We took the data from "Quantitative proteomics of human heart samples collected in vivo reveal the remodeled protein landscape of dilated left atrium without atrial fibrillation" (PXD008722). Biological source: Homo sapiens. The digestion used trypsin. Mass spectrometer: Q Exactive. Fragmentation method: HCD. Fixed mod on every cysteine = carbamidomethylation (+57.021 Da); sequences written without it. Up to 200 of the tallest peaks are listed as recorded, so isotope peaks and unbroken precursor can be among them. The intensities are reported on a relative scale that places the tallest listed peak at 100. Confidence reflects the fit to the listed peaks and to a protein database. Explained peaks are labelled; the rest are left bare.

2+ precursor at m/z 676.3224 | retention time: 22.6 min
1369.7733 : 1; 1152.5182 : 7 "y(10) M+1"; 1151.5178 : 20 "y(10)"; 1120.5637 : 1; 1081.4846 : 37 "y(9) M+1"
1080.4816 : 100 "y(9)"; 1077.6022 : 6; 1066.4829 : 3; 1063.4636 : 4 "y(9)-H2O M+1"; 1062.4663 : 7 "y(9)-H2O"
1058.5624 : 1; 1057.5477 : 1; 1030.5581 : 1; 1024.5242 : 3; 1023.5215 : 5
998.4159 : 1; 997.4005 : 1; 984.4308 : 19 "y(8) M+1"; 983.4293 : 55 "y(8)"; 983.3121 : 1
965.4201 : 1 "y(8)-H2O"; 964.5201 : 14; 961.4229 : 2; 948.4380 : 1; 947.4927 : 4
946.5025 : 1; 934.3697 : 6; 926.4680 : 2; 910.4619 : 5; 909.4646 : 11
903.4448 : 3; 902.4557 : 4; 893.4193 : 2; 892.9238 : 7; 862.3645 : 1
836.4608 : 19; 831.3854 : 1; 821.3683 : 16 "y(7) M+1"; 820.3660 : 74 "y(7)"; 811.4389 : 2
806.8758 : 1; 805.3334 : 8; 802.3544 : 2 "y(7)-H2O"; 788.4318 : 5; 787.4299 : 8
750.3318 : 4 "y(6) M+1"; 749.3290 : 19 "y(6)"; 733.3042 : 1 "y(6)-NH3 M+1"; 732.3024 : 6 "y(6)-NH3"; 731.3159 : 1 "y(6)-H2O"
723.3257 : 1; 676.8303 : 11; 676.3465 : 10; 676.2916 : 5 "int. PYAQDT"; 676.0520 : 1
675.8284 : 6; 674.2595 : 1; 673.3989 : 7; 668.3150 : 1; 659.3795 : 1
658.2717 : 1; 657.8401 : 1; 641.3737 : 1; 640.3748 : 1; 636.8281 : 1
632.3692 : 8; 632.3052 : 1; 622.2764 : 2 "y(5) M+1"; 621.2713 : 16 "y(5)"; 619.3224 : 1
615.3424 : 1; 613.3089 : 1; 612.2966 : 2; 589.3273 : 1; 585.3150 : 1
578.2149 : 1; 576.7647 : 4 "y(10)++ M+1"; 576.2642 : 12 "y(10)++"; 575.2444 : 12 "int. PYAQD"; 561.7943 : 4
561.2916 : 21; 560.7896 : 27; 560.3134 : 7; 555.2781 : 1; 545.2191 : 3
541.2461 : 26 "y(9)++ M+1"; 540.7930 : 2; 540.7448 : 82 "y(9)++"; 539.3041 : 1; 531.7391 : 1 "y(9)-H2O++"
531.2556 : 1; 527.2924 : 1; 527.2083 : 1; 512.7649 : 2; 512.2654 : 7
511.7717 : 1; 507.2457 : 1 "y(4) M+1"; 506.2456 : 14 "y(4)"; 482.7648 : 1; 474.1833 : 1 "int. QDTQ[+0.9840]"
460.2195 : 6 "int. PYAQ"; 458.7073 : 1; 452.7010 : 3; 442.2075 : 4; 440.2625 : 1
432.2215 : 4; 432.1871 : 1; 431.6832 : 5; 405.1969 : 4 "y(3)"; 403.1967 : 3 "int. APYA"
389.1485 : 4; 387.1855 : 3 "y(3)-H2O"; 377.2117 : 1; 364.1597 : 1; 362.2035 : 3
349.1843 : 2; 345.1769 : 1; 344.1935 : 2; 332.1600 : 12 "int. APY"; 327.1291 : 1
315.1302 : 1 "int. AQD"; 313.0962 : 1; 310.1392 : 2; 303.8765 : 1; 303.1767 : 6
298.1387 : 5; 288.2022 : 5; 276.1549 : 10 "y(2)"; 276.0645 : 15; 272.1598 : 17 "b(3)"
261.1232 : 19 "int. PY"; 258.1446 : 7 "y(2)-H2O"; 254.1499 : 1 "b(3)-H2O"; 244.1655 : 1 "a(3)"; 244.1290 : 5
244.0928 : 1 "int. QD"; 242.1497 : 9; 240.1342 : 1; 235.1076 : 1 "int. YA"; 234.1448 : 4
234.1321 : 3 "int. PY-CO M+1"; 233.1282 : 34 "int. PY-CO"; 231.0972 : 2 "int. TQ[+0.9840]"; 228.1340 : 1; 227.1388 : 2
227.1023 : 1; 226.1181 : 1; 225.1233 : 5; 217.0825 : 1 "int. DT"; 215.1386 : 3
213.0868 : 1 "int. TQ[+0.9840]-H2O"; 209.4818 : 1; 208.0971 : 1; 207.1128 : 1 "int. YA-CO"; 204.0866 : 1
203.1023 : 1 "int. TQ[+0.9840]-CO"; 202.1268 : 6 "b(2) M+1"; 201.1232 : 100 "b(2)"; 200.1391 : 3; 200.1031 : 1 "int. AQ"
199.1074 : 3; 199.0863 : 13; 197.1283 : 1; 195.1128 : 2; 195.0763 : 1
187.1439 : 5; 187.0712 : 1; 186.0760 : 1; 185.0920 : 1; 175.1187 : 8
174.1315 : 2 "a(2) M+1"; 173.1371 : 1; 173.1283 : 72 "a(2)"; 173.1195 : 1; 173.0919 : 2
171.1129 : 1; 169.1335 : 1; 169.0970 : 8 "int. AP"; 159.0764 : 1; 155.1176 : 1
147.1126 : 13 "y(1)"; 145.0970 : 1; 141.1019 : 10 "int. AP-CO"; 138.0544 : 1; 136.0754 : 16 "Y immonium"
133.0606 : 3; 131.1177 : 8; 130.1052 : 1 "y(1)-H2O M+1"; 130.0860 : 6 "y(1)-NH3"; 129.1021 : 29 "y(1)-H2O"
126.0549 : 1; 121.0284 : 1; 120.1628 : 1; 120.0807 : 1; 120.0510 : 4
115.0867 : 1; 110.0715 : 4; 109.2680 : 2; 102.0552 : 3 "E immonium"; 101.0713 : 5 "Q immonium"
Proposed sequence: SLAPYAQDTQ[+0.9840]EK, 0.99
Mods: deamidation on Q10; Chemical formula: C58H90N14O23; Calculated mass: 1350.6303 Da; Matched intensity: 67%; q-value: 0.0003; Source protein: Apolipoprotein A-IV (APOA4, P06727); Position in protein: 222-233; Taxon: Homo sapiens; Neutral mass: 1350.630 Da; Stretches of unproven order: S1-L2